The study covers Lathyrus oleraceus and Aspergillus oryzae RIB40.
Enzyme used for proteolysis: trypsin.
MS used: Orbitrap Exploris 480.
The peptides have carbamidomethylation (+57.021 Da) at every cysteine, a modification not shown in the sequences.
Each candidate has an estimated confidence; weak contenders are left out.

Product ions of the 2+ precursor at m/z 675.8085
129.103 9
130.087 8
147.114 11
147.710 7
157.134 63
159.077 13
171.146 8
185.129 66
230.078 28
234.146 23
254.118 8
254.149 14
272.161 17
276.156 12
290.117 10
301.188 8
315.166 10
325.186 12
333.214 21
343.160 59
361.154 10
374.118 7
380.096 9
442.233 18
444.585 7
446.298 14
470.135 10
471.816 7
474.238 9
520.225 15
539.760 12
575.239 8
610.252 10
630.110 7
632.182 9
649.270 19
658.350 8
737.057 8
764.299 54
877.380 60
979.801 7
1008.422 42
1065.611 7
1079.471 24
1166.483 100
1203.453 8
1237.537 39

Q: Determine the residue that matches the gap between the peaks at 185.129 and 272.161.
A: Here the gap is 87.032, a match for serine (S) with its residue mass of 87.032.

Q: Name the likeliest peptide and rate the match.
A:
1. IASAMLDEEDEK (prob. 99%)

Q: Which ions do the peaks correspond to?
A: y1-H2O 129.103, y1-NH3 130.087, y1 147.114, a2 157.134, AS internal 159.077, b2 185.129, b3-H2O 254.149, b3 272.161, y2 276.156, SAM internal 290.117, b4-H2O 325.186, ASAM internal 361.154, DEE internal 374.118, b5 474.238, y4 520.225, y10-NH3^2 575.239, y11-H2O^2 610.252, y5 649.270, y6 764.299, y7 877.380, y8 1008.422, y9 1079.471, y10 1166.483, y11 1237.537

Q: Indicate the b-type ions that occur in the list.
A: b2, b3 and b5.

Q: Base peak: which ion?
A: The peak at m/z 1166.483 is y10: the last 10 residues (SAMLDEEDEK), charge 1+.

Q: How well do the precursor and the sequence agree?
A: Since the calculated m/z is 675.8083, the error works out to +0.3 ppm.

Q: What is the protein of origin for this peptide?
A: Carboxypeptidase (AO090020000351, Q2U4G6, Aspergillus oryzae), residues 215 to 226.